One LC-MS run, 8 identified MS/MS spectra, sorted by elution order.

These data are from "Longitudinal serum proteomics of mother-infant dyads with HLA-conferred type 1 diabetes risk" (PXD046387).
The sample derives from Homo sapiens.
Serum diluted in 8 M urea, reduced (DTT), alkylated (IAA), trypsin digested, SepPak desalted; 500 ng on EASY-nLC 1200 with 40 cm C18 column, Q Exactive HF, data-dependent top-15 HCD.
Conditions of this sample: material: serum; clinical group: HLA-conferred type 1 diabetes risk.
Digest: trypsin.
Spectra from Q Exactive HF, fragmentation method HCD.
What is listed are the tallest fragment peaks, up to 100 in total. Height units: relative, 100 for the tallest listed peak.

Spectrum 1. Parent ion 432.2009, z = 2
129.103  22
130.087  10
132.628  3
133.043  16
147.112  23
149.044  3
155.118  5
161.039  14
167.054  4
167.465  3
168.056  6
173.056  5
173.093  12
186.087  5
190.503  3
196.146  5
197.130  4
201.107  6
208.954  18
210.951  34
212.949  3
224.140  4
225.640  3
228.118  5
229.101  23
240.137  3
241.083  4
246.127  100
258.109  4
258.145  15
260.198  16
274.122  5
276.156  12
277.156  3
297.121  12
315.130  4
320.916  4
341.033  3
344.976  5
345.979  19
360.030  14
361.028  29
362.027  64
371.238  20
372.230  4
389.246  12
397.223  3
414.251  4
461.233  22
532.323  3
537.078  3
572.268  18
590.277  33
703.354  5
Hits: {"C(+57.02)IEGQEK": "99%"}
Bonds covered: 5 of 6 | Observed mass: 862.387 Da
Fragment annotation: a2 246.13 | y5 590.28 | y1 147.11 | y1-H2O 129.10 | y4 461.23 | y5-H2O 572.27 | a1 133.04 | y2-H2O 258.15 | y2 276.16 | EGQ-H2O internal 297.12 | y1-NH3 130.09 | b2 274.12 | y6 703.35 | EGQ internal 315.13

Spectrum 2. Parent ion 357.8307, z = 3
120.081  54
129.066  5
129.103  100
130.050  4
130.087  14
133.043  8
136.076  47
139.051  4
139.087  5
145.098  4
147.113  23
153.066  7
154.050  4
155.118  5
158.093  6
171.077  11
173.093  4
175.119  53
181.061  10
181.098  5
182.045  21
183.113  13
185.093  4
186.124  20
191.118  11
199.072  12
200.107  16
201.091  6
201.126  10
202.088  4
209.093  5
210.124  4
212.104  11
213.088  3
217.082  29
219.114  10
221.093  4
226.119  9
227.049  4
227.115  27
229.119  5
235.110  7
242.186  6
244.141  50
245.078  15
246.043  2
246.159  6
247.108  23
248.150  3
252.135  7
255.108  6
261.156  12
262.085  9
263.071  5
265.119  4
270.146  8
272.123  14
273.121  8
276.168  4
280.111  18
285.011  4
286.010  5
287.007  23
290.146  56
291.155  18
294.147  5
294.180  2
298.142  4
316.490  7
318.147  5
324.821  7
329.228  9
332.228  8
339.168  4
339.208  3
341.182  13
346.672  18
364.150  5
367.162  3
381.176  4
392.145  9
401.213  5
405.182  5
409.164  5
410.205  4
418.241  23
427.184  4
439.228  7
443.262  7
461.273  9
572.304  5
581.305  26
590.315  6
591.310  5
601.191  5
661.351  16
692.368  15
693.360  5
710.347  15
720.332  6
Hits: {"DM(+15.99)VEYKDR": "99%"}
Bonds covered: 6 of 7 | Observed mass: 1070.470 Da
Fragment annotation: y2 290.15 | y1 175.12 | Imm-Y 136.08 | y4 581.31 | y3 418.24 | y5-H2O 2+ 346.67 | y4 2+ 291.16 | y5 710.35 | b2-CH4SO 199.07 | y2-NH3 273.12 | y1-NH3 158.09 | y3-NH3 401.21 | b2 263.07 | b4-CH4SO 427.18 | b3-CH4SO 298.14

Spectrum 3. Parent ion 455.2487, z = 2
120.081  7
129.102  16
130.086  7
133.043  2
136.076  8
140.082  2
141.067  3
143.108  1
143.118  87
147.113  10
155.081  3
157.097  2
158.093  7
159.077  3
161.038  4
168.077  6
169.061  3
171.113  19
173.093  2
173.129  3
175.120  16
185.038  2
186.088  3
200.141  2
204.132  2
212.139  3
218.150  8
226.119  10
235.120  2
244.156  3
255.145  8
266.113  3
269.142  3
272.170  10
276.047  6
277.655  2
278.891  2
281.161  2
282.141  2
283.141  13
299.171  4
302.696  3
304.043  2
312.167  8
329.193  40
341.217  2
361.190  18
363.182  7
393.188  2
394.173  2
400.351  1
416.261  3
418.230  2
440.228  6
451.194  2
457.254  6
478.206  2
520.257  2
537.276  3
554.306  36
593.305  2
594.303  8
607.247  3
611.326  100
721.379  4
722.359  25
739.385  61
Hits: {"GIQGPQGPR": "99%"}
Bonds covered: 7 of 8 | Observed mass: 908.483 Da
Fragment annotation: y6 611.33 | a2 143.12 | y7 739.39 | y3 329.19 | y5 554.31 | y7-NH3 722.36 | b2 171.11 | y1 175.12 | QGP internal 283.14 | y2 272.17 | PQ internal 226.12 | y3-NH3 312.17 | y2-NH3 255.15 | y6-NH3 594.30 | y1-NH3 158.09 | y4-NH3 440.23 | y4 457.25 | b3 299.17 | QG internal 186.09 | y5-NH3 2+ 269.14 | y5-NH3 537.28 | GP internal 155.08 | b3-H2O 281.16 | y5 2+ 277.66 | y8-NH3 2+ 418.23 | b3-NH3 282.14

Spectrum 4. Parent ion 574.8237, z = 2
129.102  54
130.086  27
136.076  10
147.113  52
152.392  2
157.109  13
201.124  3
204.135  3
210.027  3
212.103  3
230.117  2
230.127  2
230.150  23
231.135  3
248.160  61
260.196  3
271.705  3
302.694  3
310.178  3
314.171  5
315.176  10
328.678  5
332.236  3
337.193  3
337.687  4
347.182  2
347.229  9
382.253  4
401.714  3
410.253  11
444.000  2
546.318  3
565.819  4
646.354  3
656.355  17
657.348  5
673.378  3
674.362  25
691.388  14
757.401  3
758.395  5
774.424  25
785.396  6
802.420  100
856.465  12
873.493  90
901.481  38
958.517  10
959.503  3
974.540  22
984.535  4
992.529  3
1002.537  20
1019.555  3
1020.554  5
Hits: {"RPGVYTQVTK": "99%"}
Bonds covered: 5 of 9 | Observed mass: 1147.633 Da
Fragment annotation: b7 802.42 | a8 873.49 | y2 248.16 | y1-H2O 129.10 | y1 147.11 | b8 901.48 | y1-NH3 130.09 | b6 674.36 | a7 774.42 | y2-H2O 230.15 | y9-H2O 974.54 | b9 1002.54 | b6-H2O 656.36 | b4 410.25 | Imm-Y 136.08 | y3 347.23 | b7-NH3 785.40 | b6-H2O 2+ 328.68 | b9-H2O 984.54 | b6 2+ 337.69 | a4 382.25 | p-H2O 2+ 565.82 | VT internal 201.12 | y2-NH3 231.14 | b7 2+ 401.71

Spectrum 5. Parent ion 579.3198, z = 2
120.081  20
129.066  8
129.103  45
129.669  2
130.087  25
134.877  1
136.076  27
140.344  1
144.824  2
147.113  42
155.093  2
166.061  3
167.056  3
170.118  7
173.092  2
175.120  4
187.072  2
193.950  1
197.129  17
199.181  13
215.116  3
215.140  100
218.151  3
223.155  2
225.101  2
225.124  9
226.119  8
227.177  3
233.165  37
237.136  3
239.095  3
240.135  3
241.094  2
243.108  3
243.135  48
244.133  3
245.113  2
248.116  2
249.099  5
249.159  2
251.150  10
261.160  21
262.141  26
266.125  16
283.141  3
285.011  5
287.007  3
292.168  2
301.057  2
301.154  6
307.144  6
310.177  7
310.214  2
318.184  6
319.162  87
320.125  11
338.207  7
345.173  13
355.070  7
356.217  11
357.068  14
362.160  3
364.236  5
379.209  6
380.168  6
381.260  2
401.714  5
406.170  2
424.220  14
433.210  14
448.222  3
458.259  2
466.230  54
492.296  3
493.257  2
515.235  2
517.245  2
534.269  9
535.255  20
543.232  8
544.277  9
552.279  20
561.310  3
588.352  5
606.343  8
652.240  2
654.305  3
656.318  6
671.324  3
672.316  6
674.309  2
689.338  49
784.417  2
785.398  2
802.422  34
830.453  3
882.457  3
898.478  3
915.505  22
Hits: {"EIIIHQNYK": "99%"}
Bonds covered: 7 of 8 | Observed mass: 1156.625 Da
Fragment annotation: a2 215.14 | y5 689.34 | b2 243.14 | y1-H2O 129.10 | y1 147.11 | y6 802.42 | Imm-Y 136.08 | y1-NH3 130.09 | y7 915.51 | y4-NH3 535.26 | y4 552.28 | HQ internal 266.13 | y3 424.22 | II-CO internal 199.18 | y5 2+ 345.17 | b3 356.22 | IH internal 251.15 | y4-H2O 534.27 | b2-H2O 225.12 | HQNY internal 543.23 | b3-H2O 338.21 | y2 310.18 | HQN internal 380.17 | y5-NH3 672.32 | IHQ internal 379.21 | IIH internal 364.24 | b5-H2O 588.35 | y6 2+ 401.71 | IIHQ internal 492.30 | b7-H2O 830.45 | QN-CO internal 215.12 | II internal 227.18 | QN internal 243.11 | y7-NH3 898.48 | y6-NH3 785.40 | y7 2+ 458.26 | QNY internal 406.17 | IH-CO internal 223.16 | y2-H2O 292.17

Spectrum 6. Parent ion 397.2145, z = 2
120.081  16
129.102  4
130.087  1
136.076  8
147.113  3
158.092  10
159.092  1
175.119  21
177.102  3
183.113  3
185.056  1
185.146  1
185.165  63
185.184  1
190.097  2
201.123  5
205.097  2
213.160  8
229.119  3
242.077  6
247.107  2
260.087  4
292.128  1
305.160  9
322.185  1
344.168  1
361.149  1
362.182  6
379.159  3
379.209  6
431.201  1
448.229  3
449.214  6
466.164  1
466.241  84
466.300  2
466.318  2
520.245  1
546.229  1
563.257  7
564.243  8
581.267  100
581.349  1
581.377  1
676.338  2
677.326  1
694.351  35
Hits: {"VLDSGFR": "99%"}
Bonds covered: 6 of 6 | Observed mass: 792.414 Da
Fragment annotation: y5 581.27 | y4 466.24 | a2 185.17 | y6 694.35 | y1 175.12 | Imm-F 120.08 | y1-NH3 158.09 | y2-NH3 305.16 | b2 213.16 | y5-NH3 564.24 | y5-H2O 563.26 | y3-NH3 362.18 | y4-NH3 449.21 | y3 379.21 | DSG-H2O internal 242.08 | LD-CO internal 201.12 | DSG internal 260.09 | LD internal 229.12 | GF-CO internal 177.10 | y4-H2O 448.23 | y6-H2O 676.34 | GF internal 205.10 | SGF internal 292.13 | y2 322.19 | y6-NH3 677.33

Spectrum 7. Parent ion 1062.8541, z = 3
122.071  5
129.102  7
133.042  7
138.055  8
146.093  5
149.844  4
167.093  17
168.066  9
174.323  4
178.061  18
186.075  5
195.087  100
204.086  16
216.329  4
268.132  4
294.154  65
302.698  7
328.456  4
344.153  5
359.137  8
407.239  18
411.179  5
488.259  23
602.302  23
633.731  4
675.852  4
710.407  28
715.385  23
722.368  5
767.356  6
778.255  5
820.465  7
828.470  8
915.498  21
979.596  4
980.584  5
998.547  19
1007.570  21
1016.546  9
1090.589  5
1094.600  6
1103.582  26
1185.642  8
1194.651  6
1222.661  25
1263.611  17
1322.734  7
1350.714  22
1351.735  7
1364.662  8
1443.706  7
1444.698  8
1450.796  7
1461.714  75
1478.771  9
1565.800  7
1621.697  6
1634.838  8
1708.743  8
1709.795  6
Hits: {"GHVLFRPTVSQQQSC(+57.02)PTC(+57.02)STSLLNGHFK": "99%"}
Bonds covered: 20 of 27 | Observed mass: 3185.540 Da
Fragment annotation: b2 195.09 | y13 1461.71 | b3 294.15 | b6 710.41 | y10 1103.58 | b11 1222.66 | y4 488.26 | y6 715.39 | y5 602.30 | b12 1350.71 | b9 1007.57 | y8 915.50 | y9-H2O 998.55 | b4 407.24 | y11 1263.61 | a2 167.09 | y9 1016.55 | b13 1478.77 | y12 1364.66 | y7 828.47 | C(+57.02)PT internal 359.14 | y13-NH3 1444.70 | b14 1565.80 | y1-H2O 129.10 | y13-H2O 1443.71 | Imm-C(cam) 133.04 | a12 1322.73 | b10 1094.60 | SQQ internal 344.15

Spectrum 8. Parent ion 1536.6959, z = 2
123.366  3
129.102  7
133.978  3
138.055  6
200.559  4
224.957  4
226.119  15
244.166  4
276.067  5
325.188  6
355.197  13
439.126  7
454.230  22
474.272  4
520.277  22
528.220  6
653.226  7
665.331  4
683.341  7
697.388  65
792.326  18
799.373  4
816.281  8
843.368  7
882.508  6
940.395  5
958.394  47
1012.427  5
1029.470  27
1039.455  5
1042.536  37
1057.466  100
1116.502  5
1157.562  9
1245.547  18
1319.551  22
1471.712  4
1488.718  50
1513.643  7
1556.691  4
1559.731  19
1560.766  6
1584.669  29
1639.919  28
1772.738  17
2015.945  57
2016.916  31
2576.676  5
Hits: {"KLYDYC(+57.02)DVPQC(+57.02)AAPSFDC(+57.02)GKPQVEPK": "90%"}
Bonds covered: 12 of 25 | Observed mass: 3071.377 Da
Fragment annotation: b8 1057.47 | y6 697.39 | y18 2015.95 | y13 1488.72 | b7 958.39 | y9 1042.54 | b13 1584.67 | a8 1029.47 | PQVE internal 454.23 | b4 520.28 | PQ internal 226.12 | y3-H2O 355.20 | y10 1157.56 | y1-H2O 129.10 | b5 683.34 | b12 1513.64 | DYC(+57.02) internal 439.13 | b6 843.37 | VPQ internal 325.19 | PQC(+57.02)AA internal 528.22 | y8 882.51 | b7-H2O 940.40 | b8-H2O 1039.46 | C(+57.02)D internal 276.07 | y2 244.17 | a13 1556.69 | b5-H2O 665.33